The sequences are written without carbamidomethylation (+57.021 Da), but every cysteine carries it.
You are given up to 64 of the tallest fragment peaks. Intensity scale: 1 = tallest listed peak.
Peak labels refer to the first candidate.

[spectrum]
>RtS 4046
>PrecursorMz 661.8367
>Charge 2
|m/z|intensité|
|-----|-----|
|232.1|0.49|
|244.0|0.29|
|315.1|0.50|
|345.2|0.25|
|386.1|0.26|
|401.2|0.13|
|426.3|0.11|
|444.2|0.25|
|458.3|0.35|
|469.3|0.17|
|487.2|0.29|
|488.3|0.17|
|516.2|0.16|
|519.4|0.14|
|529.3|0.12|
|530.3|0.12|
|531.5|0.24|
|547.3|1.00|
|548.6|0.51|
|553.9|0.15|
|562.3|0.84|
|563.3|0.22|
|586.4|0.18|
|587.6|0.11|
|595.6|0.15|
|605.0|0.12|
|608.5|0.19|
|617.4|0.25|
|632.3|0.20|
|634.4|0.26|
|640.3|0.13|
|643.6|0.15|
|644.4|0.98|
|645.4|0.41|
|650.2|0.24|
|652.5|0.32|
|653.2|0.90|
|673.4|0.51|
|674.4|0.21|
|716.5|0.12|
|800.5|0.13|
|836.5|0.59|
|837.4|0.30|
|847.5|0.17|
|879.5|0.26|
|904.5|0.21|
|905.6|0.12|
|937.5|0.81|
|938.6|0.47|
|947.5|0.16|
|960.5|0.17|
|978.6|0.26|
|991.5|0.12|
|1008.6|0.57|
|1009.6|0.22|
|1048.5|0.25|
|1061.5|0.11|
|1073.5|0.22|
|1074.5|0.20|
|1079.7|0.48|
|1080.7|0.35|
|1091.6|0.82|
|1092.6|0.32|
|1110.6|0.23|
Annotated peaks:
* 232.1 = y(2)+
* 345.2 = y(3)+
* 458.3 = y(4)+
* 586.4 = y(5)+
* 673.4 = y(6)+
* 836.5 = y(7)+
* 937.5 = y(8)+
* 1008.6 = y(9)+
* 1079.7 = y(10)+
* 244.0 = b(2)+
* 315.1 = b(3)+
* 386.1 = b(4)+
* 487.2 = b(5)+
* 650.2 = b(6)+
* 1091.6 = b(10)+
* 632.3 = b(6)-H2O+
* 960.5 = b(9)-H2O+
* 1073.5 = b(10)-H2O+
* 469.3 = b(5)-H2O+ or y(8)++
* 653.2 = precursor-H2O++
* 674.4 = y(6)+ M+1
* 837.4 = y(7)+ M+1
* 938.6 = y(8)+ M+1
* 1009.6 = y(9)+ M+1
* 1080.7 = y(10)+ M+1
* 1092.6 = b(10)+ M+1
Call: DQAATYSQLLGR - very strong, 99%
Modified residues: none
Monoisotopic mass: 1321.6626 Da
Bonds covered: 9 of 11
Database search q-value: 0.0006
Source protein: AsmA family protein (MXAN_0182, Q1DFV8)
Residues: 44-55
Organism: Myxococcus xanthus
Order not fixed by the main ion series: D1-Q2, G11-R12

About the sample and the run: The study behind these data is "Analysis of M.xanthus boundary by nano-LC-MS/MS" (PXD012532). This sample is of Myxococcus xanthus DK 1622 origin. Sample conditions: strain: DK1622; material: colony cells from interaction zone; medium: CTT agar (1.5%); pairing: wild type with wild type (non-boundary); genotype: wild type. Enzymatic digestion was performed using trypsin. Mass spectrometer LTQ Orbitrap Velos, fragmentation CID. Fragments were measured at unit resolution, so match them within 0.5 m/z.